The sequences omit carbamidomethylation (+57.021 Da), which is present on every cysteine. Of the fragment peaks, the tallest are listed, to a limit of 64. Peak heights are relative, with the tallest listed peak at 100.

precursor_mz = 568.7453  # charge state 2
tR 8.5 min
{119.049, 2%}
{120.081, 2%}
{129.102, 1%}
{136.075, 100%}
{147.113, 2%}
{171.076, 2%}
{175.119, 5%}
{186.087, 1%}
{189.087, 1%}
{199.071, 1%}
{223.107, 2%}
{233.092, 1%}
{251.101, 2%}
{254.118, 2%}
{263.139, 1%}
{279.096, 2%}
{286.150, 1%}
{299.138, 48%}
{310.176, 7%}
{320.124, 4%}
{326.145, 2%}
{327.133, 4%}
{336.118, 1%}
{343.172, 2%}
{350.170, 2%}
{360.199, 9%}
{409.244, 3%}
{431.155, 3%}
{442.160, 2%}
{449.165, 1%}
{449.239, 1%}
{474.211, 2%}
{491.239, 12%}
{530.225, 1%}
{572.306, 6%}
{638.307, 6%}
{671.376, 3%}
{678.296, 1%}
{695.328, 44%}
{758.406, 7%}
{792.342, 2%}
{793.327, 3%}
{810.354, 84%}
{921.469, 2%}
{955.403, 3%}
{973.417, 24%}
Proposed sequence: YYDGFMGQR
Confidence: confident
Mods: none
Precursor mass error: +0.3 ppm
Bond coverage: 7 of 8
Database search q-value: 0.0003
Neutral mass: 1135.476 Da
Annotated peaks: Imm-F = 120.081, Imm-Y = 136.075, y1 = 175.119, int GQ = 186.087, int YD-CO = 251.101, int YD = 279.096, y2-NH3 = 286.150, a2 = 299.138, int DGF = 320.124, b2 = 327.133, int YDG = 336.118, y3-NH3 = 343.172, y3 = 360.199, b3 = 442.160, y4-NH3 = 474.211, y4 = 491.239, y5 = 638.307, y6-NH3 = 678.296, y6 = 695.328, y7-H2O = 792.342, y7-NH3 = 793.327, y7 = 810.354, y8-H2O = 955.403, y8 = 973.417

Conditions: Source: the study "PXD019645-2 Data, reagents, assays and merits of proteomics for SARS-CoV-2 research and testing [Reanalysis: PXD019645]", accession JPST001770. Proteolysis was carried out with trypsin. Instrument for these spectra: Orbitrap Fusion Lumos.